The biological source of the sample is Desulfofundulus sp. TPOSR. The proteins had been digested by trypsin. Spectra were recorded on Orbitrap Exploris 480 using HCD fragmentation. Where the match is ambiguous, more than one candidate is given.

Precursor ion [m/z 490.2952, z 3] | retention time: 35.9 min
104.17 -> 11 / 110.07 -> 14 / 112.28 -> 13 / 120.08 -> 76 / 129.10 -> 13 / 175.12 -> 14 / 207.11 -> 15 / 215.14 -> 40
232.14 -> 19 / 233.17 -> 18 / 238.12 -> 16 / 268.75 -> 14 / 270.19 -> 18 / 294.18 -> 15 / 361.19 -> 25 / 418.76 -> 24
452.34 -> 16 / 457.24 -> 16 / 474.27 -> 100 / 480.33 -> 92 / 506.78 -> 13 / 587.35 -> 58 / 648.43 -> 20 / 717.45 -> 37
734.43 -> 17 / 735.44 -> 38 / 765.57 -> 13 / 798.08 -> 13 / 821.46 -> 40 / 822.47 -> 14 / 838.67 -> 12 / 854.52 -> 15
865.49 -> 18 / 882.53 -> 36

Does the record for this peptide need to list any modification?
No, there is none to report.

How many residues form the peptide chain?
Its length is 13 residues.

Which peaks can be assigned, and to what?
m/z 175.12: y1 +R
m/z 232.14: y2 +G
m/z 361.19: y3 +E
m/z 474.27: y4 +L
m/z 587.35: y5 +I
m/z 294.18: y5++
m/z 734.43: y6 +F
m/z 821.46: y7 +S
m/z 270.19: b2 +RI
m/z 480.33: b4 +PL
m/z 648.43: b6 +PA
m/z 735.44: b7 +S
m/z 882.53: b8 +F
m/z 457.24: y4-NH3
m/z 717.45: b7-H2O
m/z 865.49: b8-NH3
m/z 452.34: a4
m/z 120.08: imm F

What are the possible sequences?
1) RIPLPASFILEGR [99%]